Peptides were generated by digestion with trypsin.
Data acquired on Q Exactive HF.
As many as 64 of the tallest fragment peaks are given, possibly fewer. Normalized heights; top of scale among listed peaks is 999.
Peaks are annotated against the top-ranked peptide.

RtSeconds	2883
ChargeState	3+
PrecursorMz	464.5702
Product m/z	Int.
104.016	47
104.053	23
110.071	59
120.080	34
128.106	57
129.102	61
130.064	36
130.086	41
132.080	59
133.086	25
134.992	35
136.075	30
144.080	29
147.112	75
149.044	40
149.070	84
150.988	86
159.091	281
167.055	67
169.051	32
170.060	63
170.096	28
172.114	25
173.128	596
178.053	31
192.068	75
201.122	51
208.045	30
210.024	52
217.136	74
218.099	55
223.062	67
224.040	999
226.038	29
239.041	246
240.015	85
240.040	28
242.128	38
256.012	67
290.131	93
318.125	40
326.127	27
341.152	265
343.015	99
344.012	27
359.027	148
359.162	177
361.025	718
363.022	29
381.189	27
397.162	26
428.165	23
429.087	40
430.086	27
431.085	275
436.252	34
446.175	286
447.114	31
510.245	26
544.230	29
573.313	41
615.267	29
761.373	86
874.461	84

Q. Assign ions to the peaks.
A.
a2+: 173.128
imm W: 159.091
y7+: 761.373
y8+: 874.461
y1+: 147.112
y1-H2O+: 129.102
imm H: 110.071
b2+: 201.122
y5+: 573.313
y1-NH3+: 130.086
y4+: 436.252
imm F: 120.080
y7++: 381.189
internal GMH: 326.127
internal GMHA: 397.162
imm M: 104.053

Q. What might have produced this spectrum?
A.
  SIWMIGMHAFAK (0.99)

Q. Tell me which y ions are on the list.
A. y1, y4, y5, y7 and y8.

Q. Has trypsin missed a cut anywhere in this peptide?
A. None were missed.

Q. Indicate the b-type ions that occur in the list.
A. b2.

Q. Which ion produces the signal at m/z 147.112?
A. Identity of m/z 147.112: y1+ - the last residue (K), charge 1+.